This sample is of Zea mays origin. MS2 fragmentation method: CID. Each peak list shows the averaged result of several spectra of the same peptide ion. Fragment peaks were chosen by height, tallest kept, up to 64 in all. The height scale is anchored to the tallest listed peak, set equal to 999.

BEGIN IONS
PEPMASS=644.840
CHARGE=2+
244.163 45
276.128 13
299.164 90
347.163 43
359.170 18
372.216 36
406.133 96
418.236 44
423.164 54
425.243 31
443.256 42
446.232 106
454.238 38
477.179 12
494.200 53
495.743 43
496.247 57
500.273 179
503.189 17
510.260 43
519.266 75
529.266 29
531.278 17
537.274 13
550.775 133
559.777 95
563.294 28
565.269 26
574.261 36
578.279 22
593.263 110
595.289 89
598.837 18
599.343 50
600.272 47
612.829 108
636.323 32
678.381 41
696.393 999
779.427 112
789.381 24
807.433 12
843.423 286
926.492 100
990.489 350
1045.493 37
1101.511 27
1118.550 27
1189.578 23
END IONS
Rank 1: VAQFM[Oxidation]PVGAGAPK
Posterior probability: 0.99
Modifications: oxidation on M5; Formula: C58H93N15O16S; Monoisotopic mass: 1287.6645 Da; Protein match: Glutathione S-transferase 4 (GST4, P46420); Location: 208-220
Peaks accounted for:
ion	m/z
y2 +PK	244.16
y4 +GA	372.22
y5 +A	443.26
y6 +G	500.27
y7 +V	599.34
y8 +P	696.39
y9 +M[Oxidation]	843.42
y10 +F	990.49
y10(2+)	495.74
y11 +Q	1118.55
y11(2+)	559.78
y12 +A	1189.58
y12(2+)	595.29
b3 +VAQ	299.16
b4 +F	446.23
b5 +M[Oxidation]	593.26
b7 +PV	789.38
b11	1045.49
y9-64	779.43
y10-64	926.49
y11-17	1101.51
y12-64(2+)	563.29
b5-64	529.27
a4	418.24
a5	565.27
precursor-64(2+)	612.83
precursor-17(2+)	636.32
int QF	276.13
int AQF	347.16
int QFM[Oxidation]	423.16
int AQFM[Oxidation]	494.20